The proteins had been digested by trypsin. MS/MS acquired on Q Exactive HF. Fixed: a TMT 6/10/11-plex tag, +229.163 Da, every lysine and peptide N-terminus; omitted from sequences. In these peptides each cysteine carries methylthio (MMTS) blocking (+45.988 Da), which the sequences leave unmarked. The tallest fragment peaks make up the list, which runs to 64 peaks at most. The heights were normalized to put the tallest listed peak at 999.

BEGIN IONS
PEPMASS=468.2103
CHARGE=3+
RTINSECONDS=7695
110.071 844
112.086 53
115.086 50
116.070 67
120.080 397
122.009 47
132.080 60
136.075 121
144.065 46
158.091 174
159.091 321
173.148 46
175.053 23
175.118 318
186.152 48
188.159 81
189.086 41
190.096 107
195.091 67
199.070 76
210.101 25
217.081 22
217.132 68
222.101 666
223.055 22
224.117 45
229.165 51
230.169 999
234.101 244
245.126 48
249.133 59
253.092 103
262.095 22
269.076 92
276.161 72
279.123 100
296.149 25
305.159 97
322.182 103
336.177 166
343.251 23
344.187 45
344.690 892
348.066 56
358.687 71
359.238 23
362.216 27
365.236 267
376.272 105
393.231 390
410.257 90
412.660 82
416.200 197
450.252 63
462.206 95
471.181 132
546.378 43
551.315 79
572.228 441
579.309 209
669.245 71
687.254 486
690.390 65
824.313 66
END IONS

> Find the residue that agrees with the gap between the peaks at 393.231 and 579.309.
The separation is 186.078, consistent with tryptophan (W) at residue mass 186.079.

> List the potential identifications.
YWHDTCFR [0.99]

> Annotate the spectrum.
110.07 [imm H], 112.09 [imm R-NH3], 120.08 [imm F], 136.08 [imm Y], 158.09 [y_1-NH3+], 159.09 [imm W], 175.12 [y_1+], 189.09 [int DT-CO], 199.07 [int DT-H2O], 217.08 [int DT], 230.17 [tag ion], 253.09 [int HD], 305.16 [y_2-NH3+], 322.18 [y_2+], 358.69 [b_3++], 365.24 [a_1+], 393.23 [b_1+], 412.66 [y_6++], 416.20 [b_4++], 462.21 [precursor-H2O+++], 471.18 [y_3+], 551.32 [a_2+], 572.23 [y_4+], 579.31 [b_2+], 669.25 [y_5-H2O+], 687.25 [y_5+], 824.31 [y_6+]

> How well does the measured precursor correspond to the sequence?
The mass error is -5.0 ppm, as the calculated m/z is 468.2126.